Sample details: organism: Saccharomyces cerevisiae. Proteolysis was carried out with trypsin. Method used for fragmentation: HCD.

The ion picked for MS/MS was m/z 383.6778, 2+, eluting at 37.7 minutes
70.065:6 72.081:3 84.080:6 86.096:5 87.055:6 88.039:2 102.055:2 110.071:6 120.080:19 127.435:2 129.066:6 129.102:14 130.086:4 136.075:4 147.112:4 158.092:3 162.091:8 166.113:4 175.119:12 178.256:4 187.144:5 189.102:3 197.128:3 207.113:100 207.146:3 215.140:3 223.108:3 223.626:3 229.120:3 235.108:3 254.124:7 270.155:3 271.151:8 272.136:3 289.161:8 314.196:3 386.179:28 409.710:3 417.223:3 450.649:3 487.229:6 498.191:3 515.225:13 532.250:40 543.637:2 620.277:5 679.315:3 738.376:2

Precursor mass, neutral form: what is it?
The neutral mass is 765.341 Da, from (m/z − 1.00728) × 2.

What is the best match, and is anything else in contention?
- SFGEGNR: 0.90

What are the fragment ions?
{"207.113": "a2", "532.250": "y5", "120.080": "imm. F", "515.225": "y5-NH3", "175.119": "y1", "289.161": "y2", "271.151": "y2-H2O", "87.055": "imm. N", "235.108": "b2", "679.315": "y6", "158.092": "y1-NH3", "272.136": "y2-NH3", "102.055": "imm. E"}

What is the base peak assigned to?
Peak m/z 207.113 -> a2: the first 2 residues (SF), charge 1+, minus CO.